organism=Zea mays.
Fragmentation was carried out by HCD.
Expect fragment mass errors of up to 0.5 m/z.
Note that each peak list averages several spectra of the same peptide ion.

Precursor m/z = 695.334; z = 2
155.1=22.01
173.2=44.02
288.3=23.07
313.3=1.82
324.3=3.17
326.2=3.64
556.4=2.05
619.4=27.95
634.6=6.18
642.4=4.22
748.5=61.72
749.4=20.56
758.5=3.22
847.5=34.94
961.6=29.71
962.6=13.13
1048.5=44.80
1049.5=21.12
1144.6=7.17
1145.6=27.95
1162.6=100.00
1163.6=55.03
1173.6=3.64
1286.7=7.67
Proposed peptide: NINSNVEDSELR, probability 99%
Modifications: none; Chemical formula: C55H92N18O24; Bonds covered: 7 of 11
Fragment ions:
288.3	y2
324.3	b3-H2O
619.4	y5
642.4	b6
748.5	y6
749.4	y6 iso1
847.5	y7
961.6	y8
962.6	y8 iso1
1048.5	y9
1049.5	y9 iso1
1144.6	y10-H2O
1145.6	y10-NH3
1162.6	y10
1163.6	y10 iso1